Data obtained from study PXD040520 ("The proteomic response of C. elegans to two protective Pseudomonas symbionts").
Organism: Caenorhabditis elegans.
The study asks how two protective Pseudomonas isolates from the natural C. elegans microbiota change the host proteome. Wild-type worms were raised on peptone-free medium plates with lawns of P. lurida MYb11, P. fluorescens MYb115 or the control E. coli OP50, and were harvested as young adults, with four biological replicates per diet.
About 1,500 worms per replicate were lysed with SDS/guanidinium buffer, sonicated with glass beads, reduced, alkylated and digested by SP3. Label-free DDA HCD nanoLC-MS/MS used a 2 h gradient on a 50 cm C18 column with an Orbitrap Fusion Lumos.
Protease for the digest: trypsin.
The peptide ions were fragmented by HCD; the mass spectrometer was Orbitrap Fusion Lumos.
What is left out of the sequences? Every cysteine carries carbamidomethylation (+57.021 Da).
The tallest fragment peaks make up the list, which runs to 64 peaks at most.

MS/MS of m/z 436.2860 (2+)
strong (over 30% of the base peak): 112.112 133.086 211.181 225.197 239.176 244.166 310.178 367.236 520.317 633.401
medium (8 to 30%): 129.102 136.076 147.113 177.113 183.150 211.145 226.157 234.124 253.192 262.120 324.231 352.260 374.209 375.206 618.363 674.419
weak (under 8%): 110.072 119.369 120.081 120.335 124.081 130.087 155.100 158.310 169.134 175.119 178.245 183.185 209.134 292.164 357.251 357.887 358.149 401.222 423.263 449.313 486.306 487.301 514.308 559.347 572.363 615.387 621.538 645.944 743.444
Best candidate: [Delta:H(2)C(2)]-VLLPIYK
ID confidence: very likely
Error: -0.5 ppm; Backbone bonds with an ion: 5 of 6; Measured neutral mass: 870.557 Da; Order taken from the database: V1-L2
Peak assignments:
211.181 → a2
239.176 → b2
310.178 → y2
520.317 → y4
633.401 → y5
211.145 → LP internal
183.150 → LP-CO internal
352.260 → b3
147.113 → y1
129.102 → y1-H2O
136.076 → imm Y
374.209 → PIY internal
324.231 → LLP internal
423.263 → y3
130.087 → y1-NH3
449.313 → b4
292.164 → y2-H2O